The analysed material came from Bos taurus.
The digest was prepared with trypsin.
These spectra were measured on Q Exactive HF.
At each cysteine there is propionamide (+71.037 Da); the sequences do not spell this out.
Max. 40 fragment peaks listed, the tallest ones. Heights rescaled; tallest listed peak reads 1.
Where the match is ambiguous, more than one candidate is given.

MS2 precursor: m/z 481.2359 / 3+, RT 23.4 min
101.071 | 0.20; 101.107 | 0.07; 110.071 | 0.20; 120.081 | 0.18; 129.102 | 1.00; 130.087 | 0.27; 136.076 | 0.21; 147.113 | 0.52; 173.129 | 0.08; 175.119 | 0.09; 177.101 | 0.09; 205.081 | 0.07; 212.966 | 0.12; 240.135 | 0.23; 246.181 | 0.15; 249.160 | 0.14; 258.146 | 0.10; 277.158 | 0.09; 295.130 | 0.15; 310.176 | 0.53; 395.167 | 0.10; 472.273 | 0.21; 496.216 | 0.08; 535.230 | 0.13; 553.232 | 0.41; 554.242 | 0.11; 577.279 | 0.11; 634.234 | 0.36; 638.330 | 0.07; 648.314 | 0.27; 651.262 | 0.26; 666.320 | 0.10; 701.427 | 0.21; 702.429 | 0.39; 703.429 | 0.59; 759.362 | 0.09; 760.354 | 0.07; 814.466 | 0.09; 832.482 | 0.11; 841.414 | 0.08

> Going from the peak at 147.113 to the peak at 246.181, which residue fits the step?
It works out to 99.068, which fits valine (V) (residue mass 99.068).

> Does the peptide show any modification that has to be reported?
Reportable modification: yes; acetylation on the N-terminus.

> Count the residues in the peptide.
13 residues in total.

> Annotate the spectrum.
- y1 +K, 147.113
- y2 +V, 246.181
- y5 +SED, 577.279
- y6 +A, 648.314
- b3 +[Acetyl]-SHQ, 395.167
- b4 +T, 496.216
- b5 +G, 553.232
- b6 +I, 666.320
- y1-H2O, 129.102
- y1-NH3, 130.087
- y7-NH3, 759.362
- b5-H2O, 535.230
- Q immonium, 101.071
- K immonium, 101.107
- H immonium, 110.071

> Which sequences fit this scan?
[Acetyl]-SHQTGIQASEDVK (very high)

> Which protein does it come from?
Twinfilin-1 (TWF1, Q56JV6), residues 2 to 14.